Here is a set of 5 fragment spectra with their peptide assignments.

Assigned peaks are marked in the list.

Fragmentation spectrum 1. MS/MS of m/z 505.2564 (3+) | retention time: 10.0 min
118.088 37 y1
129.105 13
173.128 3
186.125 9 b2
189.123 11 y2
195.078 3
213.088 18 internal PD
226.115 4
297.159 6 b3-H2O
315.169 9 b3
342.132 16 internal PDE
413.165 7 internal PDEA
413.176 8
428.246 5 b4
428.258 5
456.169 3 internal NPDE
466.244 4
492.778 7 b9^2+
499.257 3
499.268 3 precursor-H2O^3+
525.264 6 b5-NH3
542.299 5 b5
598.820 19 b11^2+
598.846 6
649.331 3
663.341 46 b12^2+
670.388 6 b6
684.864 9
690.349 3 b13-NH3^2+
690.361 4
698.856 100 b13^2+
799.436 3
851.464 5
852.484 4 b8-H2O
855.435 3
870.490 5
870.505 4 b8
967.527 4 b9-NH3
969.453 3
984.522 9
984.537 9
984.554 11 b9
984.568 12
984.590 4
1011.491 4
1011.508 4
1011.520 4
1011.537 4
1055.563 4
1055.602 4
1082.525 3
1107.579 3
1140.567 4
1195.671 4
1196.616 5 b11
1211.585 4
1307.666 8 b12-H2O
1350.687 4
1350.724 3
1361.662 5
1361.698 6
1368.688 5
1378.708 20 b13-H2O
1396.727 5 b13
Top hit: GKELNKSINPDEAV, secure
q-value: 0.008
Order taken from the database: G1-K2, S7-I8, P10-D11

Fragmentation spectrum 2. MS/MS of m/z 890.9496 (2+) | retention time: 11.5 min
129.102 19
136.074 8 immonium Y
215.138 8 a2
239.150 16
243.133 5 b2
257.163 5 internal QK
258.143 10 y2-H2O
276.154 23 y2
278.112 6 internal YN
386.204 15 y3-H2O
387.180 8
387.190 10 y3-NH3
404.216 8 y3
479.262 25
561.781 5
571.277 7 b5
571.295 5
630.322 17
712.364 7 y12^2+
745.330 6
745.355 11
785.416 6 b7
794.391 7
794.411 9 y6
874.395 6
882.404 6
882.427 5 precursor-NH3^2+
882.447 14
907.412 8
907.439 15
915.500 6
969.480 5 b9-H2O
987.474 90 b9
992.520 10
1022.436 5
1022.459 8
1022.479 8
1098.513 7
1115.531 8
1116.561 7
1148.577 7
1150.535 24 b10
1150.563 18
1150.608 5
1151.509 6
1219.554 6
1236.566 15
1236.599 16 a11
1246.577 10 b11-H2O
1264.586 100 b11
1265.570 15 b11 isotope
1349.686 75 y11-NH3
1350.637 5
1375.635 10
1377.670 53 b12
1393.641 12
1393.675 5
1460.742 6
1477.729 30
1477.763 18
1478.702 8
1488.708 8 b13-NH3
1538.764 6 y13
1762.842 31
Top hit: LEDGRTLSDYNIQKE, secure
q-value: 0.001
Order taken from the database: L1-E2, G4-R5, T6-L7, S8-D9, K14-E15

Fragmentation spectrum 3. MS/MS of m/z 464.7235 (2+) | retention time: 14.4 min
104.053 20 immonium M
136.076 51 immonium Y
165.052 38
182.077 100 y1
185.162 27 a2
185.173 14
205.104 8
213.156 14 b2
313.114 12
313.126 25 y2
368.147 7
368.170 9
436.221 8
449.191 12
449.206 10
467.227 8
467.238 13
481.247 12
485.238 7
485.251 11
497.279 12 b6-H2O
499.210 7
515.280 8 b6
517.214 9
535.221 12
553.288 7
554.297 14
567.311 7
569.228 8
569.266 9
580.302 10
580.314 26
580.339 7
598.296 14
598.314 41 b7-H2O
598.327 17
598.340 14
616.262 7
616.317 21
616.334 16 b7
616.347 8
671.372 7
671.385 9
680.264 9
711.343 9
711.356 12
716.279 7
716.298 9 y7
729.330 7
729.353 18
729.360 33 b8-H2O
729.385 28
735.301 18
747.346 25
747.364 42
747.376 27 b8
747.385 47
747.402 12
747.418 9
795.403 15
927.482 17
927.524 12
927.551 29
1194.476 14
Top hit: VLSGGTTMY, secure
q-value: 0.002
Order taken from the database: V1-L2, S3-T6

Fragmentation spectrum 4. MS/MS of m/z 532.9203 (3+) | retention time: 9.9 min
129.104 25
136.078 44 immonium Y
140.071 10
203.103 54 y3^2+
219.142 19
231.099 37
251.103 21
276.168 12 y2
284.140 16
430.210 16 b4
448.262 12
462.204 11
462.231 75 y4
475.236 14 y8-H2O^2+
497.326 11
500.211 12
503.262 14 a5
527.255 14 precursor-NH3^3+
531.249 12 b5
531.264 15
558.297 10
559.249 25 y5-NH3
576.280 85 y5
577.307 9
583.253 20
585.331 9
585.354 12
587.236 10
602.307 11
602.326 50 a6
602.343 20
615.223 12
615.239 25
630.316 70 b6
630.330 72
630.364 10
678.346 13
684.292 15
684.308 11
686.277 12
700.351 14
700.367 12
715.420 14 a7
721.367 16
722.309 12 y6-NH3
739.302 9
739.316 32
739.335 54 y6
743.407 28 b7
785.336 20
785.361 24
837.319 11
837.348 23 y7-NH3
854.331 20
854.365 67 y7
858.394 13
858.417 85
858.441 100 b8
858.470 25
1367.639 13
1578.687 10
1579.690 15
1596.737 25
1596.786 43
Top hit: SADRTVIDYNGERT, secure
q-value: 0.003
Source protein: Protein disulfide-isomerase (P4HB, P07237)
Order taken from the database: S1-R4, R13-T14

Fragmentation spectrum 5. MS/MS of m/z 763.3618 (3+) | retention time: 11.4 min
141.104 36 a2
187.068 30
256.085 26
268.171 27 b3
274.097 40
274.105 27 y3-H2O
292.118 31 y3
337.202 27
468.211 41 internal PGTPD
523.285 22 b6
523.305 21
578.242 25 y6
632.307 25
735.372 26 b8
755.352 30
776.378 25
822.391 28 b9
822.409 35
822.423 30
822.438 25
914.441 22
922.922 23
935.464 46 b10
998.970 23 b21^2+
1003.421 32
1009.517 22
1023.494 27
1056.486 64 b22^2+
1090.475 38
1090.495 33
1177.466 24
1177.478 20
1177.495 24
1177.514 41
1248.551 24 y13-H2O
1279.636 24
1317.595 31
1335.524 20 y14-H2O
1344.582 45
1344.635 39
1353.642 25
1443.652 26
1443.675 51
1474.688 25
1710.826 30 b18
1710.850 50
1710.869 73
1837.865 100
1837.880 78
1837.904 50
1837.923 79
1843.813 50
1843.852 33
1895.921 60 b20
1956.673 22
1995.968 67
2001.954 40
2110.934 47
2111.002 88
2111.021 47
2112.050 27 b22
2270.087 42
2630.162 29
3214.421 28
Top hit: APVPGTPDSLSSGSSRDVQGTDAS, probable
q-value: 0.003
Source protein: Stomatin-like protein 2, mitochondrial (STOML2, Q9UJZ1)
Order taken from the database: A1-V3, P4-T6, P7-D8, S11-V18, Q19-G20, A23-S24

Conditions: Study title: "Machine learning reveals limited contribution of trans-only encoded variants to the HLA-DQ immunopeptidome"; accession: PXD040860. Species sampled: Homo sapiens. Digestion enzyme: none used. Data were collected on TripleTOF 5600.